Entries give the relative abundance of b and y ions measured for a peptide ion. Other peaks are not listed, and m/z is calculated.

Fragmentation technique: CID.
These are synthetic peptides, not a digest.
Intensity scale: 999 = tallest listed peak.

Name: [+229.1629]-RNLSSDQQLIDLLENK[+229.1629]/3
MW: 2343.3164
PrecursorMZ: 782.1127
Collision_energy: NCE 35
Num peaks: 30
376.276 90 y1
386.271 10 b1
394.235 10 b5²⁺
451.748 629 b6²⁺
490.319 280 y2
515.778 50 b7²⁺
579.807 200 b8²⁺
613.398 20 b3
619.361 519 y3
636.349 380 b9²⁺
657.895 10 y9²⁺
692.891 300 b10²⁺
700.430 20 b4
732.445 380 y4
750.404 999 b11²⁺
806.946 470 b12²⁺
845.529 350 y5
863.488 659 b13²⁺
902.489 170 b6
928.010 490 b14²⁺
960.556 360 y6
985.031 170 b15²⁺
1030.548 30 b7
1073.640 140 y7
1158.606 40 b8
1186.724 30 y8
1271.691 40 b9
1384.775 20 b10
1442.842 80 y10
1499.802 20 b11

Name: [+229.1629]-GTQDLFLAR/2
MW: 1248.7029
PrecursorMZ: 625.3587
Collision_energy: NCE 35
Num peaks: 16
175.119 10 y1
246.156 20 y2
287.192 50 b1
359.240 40 y3
388.239 70 b2
506.309 60 y4
516.298 150 b3
619.393 939 y5
631.325 999 b4
734.420 60 y6
744.409 400 b5
862.478 60 y7
891.477 480 b6
963.526 60 y8
1004.561 250 b7
1075.599 260 b8

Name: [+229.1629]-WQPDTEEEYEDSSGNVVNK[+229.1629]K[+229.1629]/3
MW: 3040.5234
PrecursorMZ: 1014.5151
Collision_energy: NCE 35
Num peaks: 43
367.270 20 y2²⁺
376.276 280 y1
416.250 240 b1
424.292 60 y3²⁺
473.826 200 y4²⁺
523.360 140 y5²⁺
544.308 480 b2
580.382 60 y6²⁺
608.893 40 y7²⁺
641.361 60 b3
652.409 60 y8²⁺
695.925 959 y9²⁺
733.534 140 y2
753.438 180 y10²⁺
756.388 360 b4
817.959 80 y11²⁺
847.577 340 y3
857.435 160 b5
899.491 460 y12²⁺
946.645 460 y4
964.012 460 y13²⁺
986.478 360 b6
1028.534 80 y14²⁺
1045.713 100 y5
1093.055 80 y15²⁺
1115.521 120 b7
1143.579 400 y16²⁺
1159.756 20 y6
1201.092 40 y17²⁺
1216.778 200 y7
1244.563 380 b8
1249.619 999 y18²⁺
1303.810 100 y8
1313.648 80 y19²⁺
1333.635 240 b19²⁺
1390.842 240 y9
1407.627 240 b9
1505.869 100 y10
1536.669 80 b10
1634.911 60 y11
1651.696 380 b11
1738.728 20 b12
1797.975 40 y12

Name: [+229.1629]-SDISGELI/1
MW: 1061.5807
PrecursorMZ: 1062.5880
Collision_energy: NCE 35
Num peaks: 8
374.229 21 y3
432.229 144 b2
545.313 82 b3
631.366 41 y6
632.345 113 b4
689.367 93 b5
818.409 453 b6
931.493 999 b7

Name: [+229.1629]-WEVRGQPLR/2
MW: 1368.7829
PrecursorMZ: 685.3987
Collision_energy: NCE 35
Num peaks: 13
385.256 182 y3
413.256 272 y7²⁺
416.250 182 b1
493.274 91 b6²⁺
541.801 91 b7²⁺
545.292 999 b2
570.336 636 y5
598.343 363 b8²⁺
644.361 182 b3
800.462 272 b4
825.505 545 y7
985.542 182 b6
1195.678 908 b8

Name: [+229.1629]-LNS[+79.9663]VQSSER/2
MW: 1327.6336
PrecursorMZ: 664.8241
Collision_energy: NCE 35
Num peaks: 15
304.162 30 y2
343.254 150 b1
391.194 130 y3
457.297 180 b2
478.226 340 y4
606.284 999 y5
624.296 50 b3
705.353 709 y6
723.364 10 b4
851.423 310 b5
872.351 60 y7
938.455 20 b6
986.394 60 y8
1025.487 10 b7
1154.529 90 b8

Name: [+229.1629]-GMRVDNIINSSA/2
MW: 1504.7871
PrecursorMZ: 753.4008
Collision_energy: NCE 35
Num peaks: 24
264.119 20 y3
287.192 60 b1
378.162 40 y4
418.232 30 b2
451.739 410 b6²⁺
491.246 60 y5
508.281 360 b7²⁺
544.788 20 y10²⁺
564.823 729 b8²⁺
574.333 80 b3
604.330 30 y6
621.845 999 b9²⁺
665.361 589 b10²⁺
673.402 60 b4
708.877 539 b11²⁺
718.373 599 y7
788.429 979 b5
902.472 160 b6
1015.556 330 b7
1088.569 20 y10
1128.640 490 b8
1219.610 20 y11
1242.683 140 b9
1329.715 30 b10

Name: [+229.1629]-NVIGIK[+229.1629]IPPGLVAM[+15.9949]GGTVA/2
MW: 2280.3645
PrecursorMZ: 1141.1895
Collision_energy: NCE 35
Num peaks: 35
344.213 10 b1
443.282 40 b2
551.249 10 y6
556.366 60 b3
613.387 40 b4
622.286 30 y7
721.355 30 y8
724.474 30 b10²⁺
726.471 60 b5
781.016 40 b11²⁺
830.550 90 b12²⁺
834.439 50 y9
835.000 60 y15²⁺
863.510 40 y16²⁺
866.068 160 b13²⁺
891.460 30 y10
920.052 10 y17²⁺
939.586 120 b14²⁺
968.097 40 b15²⁺
969.587 20 y18²⁺
988.513 30 y11
996.608 120 b16²⁺
1047.131 170 b17²⁺
1083.729 310 b6
1085.566 699 y12
1096.666 280 b18²⁺
1196.813 999 b7
1198.650 60 y13
1293.866 30 b8
1555.908 30 y14
1561.024 30 b11
1660.093 50 b12
1726.013 30 y16
1731.130 30 b13
1839.098 10 y17

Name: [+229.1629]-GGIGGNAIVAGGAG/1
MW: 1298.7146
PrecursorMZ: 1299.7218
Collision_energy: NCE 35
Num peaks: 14
457.297 60 b3
514.319 40 b4
571.340 40 b5
685.383 280 b6
756.420 599 b7
786.410 10 y10
843.432 20 y11
869.504 969 b8
968.573 999 b9
1013.537 20 y13
1039.610 679 b10
1096.631 250 b11
1153.653 320 b12
1224.690 529 b13

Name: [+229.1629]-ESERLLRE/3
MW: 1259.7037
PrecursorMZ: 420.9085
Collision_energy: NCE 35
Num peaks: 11
304.162 125 y2
343.719 750 y5²⁺
359.213 375 b1
366.198 999 b4²⁺
408.240 250 y6²⁺
446.245 250 b2
451.756 750 y7²⁺
479.282 625 b6²⁺
530.330 625 y4
557.333 250 b7²⁺
575.287 500 b3

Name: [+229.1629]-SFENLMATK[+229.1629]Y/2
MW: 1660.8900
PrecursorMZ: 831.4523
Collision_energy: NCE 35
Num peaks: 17
317.202 80 b1
464.271 90 b2
539.339 180 y2
593.313 270 b3
640.387 270 y3
707.356 300 b4
711.424 360 y4
740.915 999 b9²⁺
820.440 220 b5
842.464 310 y5
951.481 330 b6
955.548 150 y6
1022.518 250 b7
1069.591 300 y7
1123.566 120 b8
1198.634 130 y8
1345.702 120 y9

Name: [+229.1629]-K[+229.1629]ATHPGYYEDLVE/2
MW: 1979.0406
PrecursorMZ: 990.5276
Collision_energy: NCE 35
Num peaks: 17
525.827 20 b6²⁺
587.428 40 b1
607.358 80 b7²⁺
611.275 20 y10²⁺
658.465 20 b2
688.890 70 b8²⁺
753.411 150 b9²⁺
759.513 40 b3
810.925 999 b10²⁺
867.467 739 b11²⁺
896.572 370 b4
917.001 669 b12²⁺
1050.646 10 b6
1084.483 140 y9
1213.709 20 b7
1221.542 10 y10
1393.627 20 y12

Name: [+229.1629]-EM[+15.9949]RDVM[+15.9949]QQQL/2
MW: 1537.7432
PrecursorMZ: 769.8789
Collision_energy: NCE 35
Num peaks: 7
359.213 428 b1
576.273 285 b7²⁺
640.302 856 b8²⁺
663.313 285 y5
762.381 999 y6
777.376 428 b4
877.408 143 y7